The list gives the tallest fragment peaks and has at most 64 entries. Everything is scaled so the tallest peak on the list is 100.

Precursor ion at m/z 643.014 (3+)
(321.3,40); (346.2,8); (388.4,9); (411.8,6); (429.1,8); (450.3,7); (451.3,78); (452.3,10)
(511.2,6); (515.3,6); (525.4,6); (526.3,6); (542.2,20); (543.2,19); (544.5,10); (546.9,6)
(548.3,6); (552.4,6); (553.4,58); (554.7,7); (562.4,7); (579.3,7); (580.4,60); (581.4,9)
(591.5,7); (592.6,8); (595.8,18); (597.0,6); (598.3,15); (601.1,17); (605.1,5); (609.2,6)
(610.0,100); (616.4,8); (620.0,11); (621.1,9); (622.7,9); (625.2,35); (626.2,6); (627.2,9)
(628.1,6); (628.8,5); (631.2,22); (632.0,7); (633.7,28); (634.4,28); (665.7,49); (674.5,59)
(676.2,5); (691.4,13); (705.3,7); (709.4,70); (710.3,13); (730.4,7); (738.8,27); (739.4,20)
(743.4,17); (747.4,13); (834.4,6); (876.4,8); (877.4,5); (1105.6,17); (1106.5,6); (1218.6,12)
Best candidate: [TMTpro]-QNSIENDIEEK[TMTpro] (confidence 99%)
Elemental formula: C69[13C]14H137N17[15N]4O30; Monoisotopic mass: 1926.0191 Da; Cleavages seen: 7 of 10; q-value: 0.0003; Organism: Homo sapiens; Measured neutral mass: 1926.020 Da; Order not shown by the fragments: Q1-S3, N6-D7
Marked peaks: y1 451.3 | y2 580.4 | y3 709.4 | y4^2 411.8 | b3 634.4 | b4 747.4 | b5 876.4 | b7 1105.6 | b7^2 553.4 | b8 1218.6 | b8^2 610.0 | b9^2 674.5 | y2-18 562.4 | b3-18 616.4 | b8-18^2 601.1 | y3-18 or y9^2 691.4 | b10^2 or y10-18^2 738.8 | y1 13C 452.3 | y2 13C 581.4 | y3 13C 710.3 | b5 13C 877.4 | b7 13C 1106.5

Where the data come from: Source species: Homo sapiens. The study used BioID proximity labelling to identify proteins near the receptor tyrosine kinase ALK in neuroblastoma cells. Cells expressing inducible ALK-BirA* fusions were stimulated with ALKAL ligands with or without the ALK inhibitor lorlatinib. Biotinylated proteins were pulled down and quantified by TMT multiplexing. The sample: strain: neuroblastoma cell line expressing inducible ALK-BirA*; material: cells; extract: streptavidin pull-down of biotinylated proteins. Proteolysis was carried out with trypsin. Fragmentation was carried out by CID, with Orbitrap Fusion Lumos as the instrument. The fragment scans are low resolution (about ±0.5 m/z).